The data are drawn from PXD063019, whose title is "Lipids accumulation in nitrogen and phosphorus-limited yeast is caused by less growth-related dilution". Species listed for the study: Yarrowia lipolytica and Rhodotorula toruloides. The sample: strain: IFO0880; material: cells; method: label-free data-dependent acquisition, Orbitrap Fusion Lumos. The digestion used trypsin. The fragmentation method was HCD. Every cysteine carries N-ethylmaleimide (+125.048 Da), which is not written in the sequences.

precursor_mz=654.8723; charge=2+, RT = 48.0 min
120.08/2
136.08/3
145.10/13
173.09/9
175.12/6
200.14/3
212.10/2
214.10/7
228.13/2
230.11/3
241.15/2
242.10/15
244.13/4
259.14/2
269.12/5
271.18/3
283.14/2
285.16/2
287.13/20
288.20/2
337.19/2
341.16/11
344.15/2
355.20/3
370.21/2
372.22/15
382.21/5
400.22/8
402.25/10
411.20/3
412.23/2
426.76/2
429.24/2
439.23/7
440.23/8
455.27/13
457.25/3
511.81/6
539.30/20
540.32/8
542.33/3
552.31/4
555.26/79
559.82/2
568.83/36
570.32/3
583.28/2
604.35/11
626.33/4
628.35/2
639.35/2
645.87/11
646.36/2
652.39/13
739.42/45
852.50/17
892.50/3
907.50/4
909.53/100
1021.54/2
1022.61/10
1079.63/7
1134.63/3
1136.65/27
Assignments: y(1) +R 175.12, y(2) +I 288.20, y(3) +N 402.25, y(4) +H 539.30, y(5) +I 652.39, y(6) +S 739.42, y(6)++ 370.21, y(7) +L 852.50, y(7)++ 426.76, y(8) +G 909.53, y(8)++ 455.27, y(9) +I 1022.61, y(9)++ 511.81, y(10) +G 1079.63, y(10)++ 540.32, y(11) +G 1136.65, y(11)++ 568.83, y(12)++ +A 604.35, b(2) +TA 173.09, b(3) +G 230.11, b(4) +G 287.13, b(5) +I 400.22, b(7) +GL 570.32, b(10) +SIH 907.50, b(11) +N 1021.54, b(12) +I 1134.63, y(2)-NH3 271.18, y(8)-NH3 892.50, y(11)-H2O++ 559.82, b(3)-H2O 212.10, b(4)-H2O 269.12, b(5)-H2O 382.21, b(6)-H2O 439.23, b(7)-H2O 552.31, b(8)-H2O 639.35, a(2) 145.10, a(4) 259.14, a(5) 372.22, a(7) 542.33, precursor-H2O++ 645.87, precursor-NH3++ 646.36, internal-NI-CO 200.14, internal-NI 228.13, internal-GGIG 285.16
Call: TAGGIGLSIHNIR [99%]
Chemical formula: C56H97N19O17; Theoretical neutral mass: 1307.7310 Da; Precursor mass error: -0.7 ppm; Cleavages seen: 12 of 12; Residues whose order the peaks leave open: none